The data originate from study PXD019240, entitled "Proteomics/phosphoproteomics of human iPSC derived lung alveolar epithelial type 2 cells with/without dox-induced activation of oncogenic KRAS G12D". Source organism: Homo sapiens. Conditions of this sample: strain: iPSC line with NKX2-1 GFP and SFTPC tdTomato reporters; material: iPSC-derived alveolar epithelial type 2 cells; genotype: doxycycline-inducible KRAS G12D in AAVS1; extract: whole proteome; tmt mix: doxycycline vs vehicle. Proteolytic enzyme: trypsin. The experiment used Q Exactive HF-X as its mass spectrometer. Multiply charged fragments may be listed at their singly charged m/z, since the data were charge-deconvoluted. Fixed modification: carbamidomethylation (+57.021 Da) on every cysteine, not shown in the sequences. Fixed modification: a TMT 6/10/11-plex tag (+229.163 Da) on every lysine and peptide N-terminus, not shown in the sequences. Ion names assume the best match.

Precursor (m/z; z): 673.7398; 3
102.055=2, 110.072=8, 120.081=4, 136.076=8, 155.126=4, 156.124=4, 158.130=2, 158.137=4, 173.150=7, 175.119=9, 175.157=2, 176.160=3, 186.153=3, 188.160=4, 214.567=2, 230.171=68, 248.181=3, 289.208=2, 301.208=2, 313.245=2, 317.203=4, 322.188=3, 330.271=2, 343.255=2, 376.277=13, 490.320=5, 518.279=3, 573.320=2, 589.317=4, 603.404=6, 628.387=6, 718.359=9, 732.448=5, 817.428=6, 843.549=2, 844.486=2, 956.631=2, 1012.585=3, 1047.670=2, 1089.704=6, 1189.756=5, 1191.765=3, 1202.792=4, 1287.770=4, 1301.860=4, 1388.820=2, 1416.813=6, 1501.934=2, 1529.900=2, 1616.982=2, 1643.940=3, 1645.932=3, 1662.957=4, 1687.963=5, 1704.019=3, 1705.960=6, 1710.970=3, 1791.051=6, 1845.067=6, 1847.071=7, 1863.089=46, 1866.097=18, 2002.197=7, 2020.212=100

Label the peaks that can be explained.
230.171 = tag ion; 376.277 = y1; 718.359 = b5; 1416.813 = b9; 817.428 = b6; 1089.704 = y5; 603.404 = y3; 732.448 = y4; 490.320 = y2; 1287.770 = b8; 317.203 = b1; 1202.792 = y6; 1301.860 = y7; 589.317 = b4; 518.279 = b3; 1643.940 = b11; 1501.934 = y9; 1388.820 = a9; 1529.900 = b10; 102.055 = E immonium; 289.208 = a1

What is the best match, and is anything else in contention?
SSNAEVIKELNK (confidence 0.99)

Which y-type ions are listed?
y1, y2, y3, y4, y5, y6, y7 and y9.

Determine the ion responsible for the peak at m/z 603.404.
m/z 603.404 = y3; the last 3 residues (LNK), charge 1+.